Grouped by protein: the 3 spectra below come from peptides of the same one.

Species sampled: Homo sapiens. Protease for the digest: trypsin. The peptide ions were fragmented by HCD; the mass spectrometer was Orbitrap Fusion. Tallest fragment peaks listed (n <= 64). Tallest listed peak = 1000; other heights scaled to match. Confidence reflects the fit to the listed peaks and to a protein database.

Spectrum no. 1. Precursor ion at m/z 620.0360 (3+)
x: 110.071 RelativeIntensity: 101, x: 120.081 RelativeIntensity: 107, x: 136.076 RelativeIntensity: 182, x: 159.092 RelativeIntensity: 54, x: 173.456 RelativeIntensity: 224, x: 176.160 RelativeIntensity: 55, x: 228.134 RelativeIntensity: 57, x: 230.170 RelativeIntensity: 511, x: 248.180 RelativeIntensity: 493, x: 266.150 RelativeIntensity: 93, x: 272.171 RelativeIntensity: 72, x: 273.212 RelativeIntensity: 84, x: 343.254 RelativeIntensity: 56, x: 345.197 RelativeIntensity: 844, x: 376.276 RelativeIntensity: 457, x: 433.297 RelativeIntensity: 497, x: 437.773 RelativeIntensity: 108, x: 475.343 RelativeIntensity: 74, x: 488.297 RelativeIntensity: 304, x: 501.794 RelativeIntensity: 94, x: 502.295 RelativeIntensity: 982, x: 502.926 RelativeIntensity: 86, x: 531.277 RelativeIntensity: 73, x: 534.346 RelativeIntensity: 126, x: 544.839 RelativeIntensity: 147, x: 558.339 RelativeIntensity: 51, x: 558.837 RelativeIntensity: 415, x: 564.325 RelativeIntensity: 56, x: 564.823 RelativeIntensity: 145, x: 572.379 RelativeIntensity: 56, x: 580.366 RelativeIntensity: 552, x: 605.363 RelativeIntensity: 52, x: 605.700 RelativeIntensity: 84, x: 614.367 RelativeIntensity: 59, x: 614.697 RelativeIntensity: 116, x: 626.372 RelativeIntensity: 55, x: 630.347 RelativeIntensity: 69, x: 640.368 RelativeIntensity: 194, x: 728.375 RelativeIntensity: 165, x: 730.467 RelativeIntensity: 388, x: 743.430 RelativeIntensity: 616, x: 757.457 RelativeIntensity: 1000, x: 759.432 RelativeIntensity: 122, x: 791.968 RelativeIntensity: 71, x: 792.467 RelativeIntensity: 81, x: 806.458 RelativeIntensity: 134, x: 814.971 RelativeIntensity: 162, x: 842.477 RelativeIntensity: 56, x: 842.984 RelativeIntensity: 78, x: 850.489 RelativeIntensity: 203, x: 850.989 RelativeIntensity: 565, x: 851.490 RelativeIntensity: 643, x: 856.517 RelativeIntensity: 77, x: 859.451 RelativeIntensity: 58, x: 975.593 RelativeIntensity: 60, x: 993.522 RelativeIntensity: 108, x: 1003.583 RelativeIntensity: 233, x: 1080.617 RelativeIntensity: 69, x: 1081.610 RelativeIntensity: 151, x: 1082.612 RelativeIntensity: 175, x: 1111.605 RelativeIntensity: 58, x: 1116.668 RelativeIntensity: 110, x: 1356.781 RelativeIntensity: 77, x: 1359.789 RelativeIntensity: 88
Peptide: [+229.1629]-N[+0.9840]WVQTLRPVSAK[+229.1629], probability 99%
Annotation: [(757.457, "y11 2+"), (345.197, "b1"), (230.170, "intact tag"), (376.276, "y1"), (730.467, "y5"), (564.823, "b7 2+"), (534.346, "y3"), (614.697, "precursor-NH3 3+ M+1"), (531.277, "b2"), (630.347, "b3"), (614.367, "precursor-NH3 3+"), (1111.605, "b7-NH3"), (859.451, "b5"), (159.092, "imm. W")]

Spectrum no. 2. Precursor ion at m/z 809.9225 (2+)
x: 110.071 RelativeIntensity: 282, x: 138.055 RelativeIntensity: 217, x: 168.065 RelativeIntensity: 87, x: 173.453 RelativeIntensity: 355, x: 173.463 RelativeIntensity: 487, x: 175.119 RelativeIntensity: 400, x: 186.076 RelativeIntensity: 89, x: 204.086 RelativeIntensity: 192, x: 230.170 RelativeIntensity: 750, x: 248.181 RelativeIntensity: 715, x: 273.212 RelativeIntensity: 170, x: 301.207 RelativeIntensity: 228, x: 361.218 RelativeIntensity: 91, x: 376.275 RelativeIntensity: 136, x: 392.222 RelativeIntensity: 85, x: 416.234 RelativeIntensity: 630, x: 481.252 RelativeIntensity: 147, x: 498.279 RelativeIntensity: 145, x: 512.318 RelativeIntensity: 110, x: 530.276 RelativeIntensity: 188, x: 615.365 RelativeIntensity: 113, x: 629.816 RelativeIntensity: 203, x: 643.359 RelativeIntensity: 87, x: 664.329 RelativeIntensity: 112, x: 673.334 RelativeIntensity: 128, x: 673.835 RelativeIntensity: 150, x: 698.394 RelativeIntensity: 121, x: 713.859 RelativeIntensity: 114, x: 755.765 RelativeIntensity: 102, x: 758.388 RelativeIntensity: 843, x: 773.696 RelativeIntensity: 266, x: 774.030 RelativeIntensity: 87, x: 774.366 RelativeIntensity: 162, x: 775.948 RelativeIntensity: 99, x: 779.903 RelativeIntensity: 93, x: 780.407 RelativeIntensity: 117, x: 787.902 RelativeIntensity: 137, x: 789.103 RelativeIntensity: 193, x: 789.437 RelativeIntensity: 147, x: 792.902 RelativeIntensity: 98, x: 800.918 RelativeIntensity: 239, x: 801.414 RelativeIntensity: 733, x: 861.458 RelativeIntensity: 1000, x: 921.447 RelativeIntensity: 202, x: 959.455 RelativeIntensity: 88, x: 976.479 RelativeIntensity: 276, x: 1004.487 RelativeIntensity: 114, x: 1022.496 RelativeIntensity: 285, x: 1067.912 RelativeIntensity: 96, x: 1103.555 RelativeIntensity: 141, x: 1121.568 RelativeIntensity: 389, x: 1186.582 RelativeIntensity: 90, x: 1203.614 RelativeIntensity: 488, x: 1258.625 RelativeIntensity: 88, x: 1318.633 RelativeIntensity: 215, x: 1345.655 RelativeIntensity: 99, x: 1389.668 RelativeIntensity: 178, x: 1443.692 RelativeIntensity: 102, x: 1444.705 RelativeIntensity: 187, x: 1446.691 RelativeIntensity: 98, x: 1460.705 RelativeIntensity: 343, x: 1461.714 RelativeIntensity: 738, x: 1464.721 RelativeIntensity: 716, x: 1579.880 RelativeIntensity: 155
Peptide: [+229.1629]-AN[+0.9840]NIDYTVHSVR, probability 99%
Annotation: [(861.458, "y7"), (758.388, "b5"), (230.170, "intact tag"), (801.414, "precursor-NH3 2+"), (416.234, "b2"), (1203.614, "y10"), (175.119, "y1"), (1121.568, "b8"), (1022.496, "b7"), (110.071, "imm. H"), (976.479, "y8"), (800.918, "precursor-H2O 2+"), (301.207, "b1"), (1318.633, "y11"), (629.816, "b9 2+"), (921.447, "b6"), (530.276, "b3"), (273.212, "a1"), (673.835, "b10 2+ M+1"), (481.252, "y4-NH3"), (498.279, "y4"), (1103.555, "b8-H2O"), (673.334, "b10 2+"), (698.394, "y6"), (1004.487, "b7-H2O"), (713.859, "b11-H2O 2+"), (615.365, "a4"), (664.329, "b10-H2O 2+"), (1345.655, "b10"), (361.218, "y3"), (1186.582, "y10-NH3"), (1258.625, "b9"), (959.455, "y8-NH3"), (643.359, "b4")]

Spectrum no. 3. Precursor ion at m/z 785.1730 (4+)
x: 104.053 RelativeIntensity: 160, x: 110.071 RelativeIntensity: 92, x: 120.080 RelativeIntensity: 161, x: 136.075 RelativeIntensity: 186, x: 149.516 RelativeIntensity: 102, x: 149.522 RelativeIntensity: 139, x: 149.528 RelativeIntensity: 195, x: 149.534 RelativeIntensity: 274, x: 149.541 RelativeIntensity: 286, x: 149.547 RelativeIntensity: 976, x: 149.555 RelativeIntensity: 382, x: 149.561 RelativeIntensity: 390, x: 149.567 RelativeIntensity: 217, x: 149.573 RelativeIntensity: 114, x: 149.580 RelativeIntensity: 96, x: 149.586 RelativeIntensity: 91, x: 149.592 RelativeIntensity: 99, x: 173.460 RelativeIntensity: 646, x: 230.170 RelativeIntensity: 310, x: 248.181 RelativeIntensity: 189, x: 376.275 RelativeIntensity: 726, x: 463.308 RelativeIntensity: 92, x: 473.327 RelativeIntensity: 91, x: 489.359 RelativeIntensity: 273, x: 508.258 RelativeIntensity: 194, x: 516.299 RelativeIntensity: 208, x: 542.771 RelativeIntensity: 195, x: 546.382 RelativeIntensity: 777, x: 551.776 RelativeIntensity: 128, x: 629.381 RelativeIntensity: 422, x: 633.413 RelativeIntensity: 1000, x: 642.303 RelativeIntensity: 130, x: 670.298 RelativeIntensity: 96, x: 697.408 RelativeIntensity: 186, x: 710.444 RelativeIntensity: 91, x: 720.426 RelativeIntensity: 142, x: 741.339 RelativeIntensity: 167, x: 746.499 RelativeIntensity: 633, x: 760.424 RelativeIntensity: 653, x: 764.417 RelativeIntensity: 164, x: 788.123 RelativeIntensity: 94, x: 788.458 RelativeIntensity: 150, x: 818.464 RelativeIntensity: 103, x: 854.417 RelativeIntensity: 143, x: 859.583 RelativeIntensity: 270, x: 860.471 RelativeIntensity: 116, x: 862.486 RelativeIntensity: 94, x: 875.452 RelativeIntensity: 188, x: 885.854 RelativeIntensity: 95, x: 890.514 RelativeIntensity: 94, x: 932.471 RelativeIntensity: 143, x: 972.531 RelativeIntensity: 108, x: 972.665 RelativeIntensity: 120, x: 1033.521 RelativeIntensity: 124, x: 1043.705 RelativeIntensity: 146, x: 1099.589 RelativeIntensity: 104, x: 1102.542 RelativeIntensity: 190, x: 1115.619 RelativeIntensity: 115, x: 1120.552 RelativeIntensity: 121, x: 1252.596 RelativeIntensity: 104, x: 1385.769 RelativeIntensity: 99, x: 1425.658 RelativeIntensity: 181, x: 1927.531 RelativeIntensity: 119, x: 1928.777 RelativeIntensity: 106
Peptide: [+229.1629]-GTQLMN[+0.9840]GTSMSSPNAC[+57.0215]GGIALILSGLK[+229.1629], probability 90%
Annotation: [(633.413, "y4"), (546.382, "y3"), (376.275, "y1"), (760.424, "b5"), (746.499, "y5"), (629.381, "b4"), (230.170, "intact tag"), (489.359, "y2"), (859.583, "y6"), (516.299, "b3"), (1102.542, "b9-H2O"), (875.452, "b6"), (1425.658, "b12"), (104.053, "imm. M"), (1043.705, "y8"), (932.471, "b7"), (1033.521, "b8"), (1120.552, "b9"), (972.665, "y7")]

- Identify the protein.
  Tripeptidyl-peptidase 2 (TPP2, P29144).

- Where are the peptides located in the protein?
  GTQLMNGTSMSSPNACGGIALILSGLK (441-467), ANNIDYTVHSVR (468-479), NWVQTLRPVSAK (792-803).

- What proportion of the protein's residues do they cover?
  51/1249 residues (4%).